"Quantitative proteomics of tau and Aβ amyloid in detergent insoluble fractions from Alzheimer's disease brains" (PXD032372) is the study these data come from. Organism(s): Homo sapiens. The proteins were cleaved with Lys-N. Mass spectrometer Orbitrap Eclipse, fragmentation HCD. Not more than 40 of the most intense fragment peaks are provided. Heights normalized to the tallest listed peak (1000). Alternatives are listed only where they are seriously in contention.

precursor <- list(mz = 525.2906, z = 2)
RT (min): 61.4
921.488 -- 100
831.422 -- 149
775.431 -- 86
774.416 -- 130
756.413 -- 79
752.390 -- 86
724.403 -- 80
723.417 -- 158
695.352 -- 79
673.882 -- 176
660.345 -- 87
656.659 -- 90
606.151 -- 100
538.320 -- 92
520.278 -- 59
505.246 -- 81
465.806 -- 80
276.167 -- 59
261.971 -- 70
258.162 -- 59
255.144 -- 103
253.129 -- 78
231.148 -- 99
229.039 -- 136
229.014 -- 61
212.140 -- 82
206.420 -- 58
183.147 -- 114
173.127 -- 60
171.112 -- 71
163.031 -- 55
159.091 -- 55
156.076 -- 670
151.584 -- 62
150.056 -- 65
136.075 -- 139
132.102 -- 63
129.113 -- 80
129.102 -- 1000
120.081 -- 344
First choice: KFSLFTAVH
Confidence: confident
PTMs: none
Elemental formula: C51H76N12O12
Intensity explained: 31%
Backbone bonds with an ion: 5 of 8
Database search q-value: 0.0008
Neutral mass: 1048.567 Da
Residues the ladder does not order: S3-T6
Interpreted peaks:
120.081 imm(F)
156.076 y1
255.144 y2
258.162 b2-H2O
276.167 b2
724.403 b6
756.413 y7-H2O
774.416 y7
921.488 y8